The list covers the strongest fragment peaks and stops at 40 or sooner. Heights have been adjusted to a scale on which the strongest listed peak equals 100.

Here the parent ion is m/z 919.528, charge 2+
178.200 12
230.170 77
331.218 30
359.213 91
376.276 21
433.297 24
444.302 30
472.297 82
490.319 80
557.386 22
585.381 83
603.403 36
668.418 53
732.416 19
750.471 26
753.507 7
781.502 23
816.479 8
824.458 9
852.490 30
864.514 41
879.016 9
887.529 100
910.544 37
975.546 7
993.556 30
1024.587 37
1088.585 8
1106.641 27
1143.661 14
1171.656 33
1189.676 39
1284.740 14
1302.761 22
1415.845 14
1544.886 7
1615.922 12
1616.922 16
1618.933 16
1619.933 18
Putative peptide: [TMT6plex]-ELLM[Oxidation]LENFIGGK[TMT6plex], very high
Molecular formula: C78[13C]8H142N16[15N]2O23S
Calculated monoisotopic mass: 1837.0425 Da
Explained intensity: 87%
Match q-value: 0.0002
Measured neutral mass: 1837.041 Da
Annotated peaks:
ion	m/z
y1	376.276
y2	433.297
y3	490.319
y4	603.403
y5	750.471
y6	864.514
y7	993.556
y8	1106.641
b1	359.213
b2	472.297
b3	585.381
b4	732.416
b7	1088.585
y7-18	975.546
y9-64	1189.676
y10-64	1302.761
y11-64	1415.845
b4-64	668.418
b5-64	781.502
b6-64	910.544
b7-64	1024.587
b8-64	1171.656
b9-64	1284.740
a1	331.218
a2	444.302
a3	557.386
precursor-64(2+)	887.529
whole tag	230.170

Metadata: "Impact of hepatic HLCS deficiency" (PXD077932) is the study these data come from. Species of origin: Mus musculus. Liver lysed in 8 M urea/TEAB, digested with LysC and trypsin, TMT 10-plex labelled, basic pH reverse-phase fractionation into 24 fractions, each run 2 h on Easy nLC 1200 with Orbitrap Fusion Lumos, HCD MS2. Enzymatic digestion was performed using trypsin. Spectra were recorded on Orbitrap Fusion Lumos using HCD fragmentation.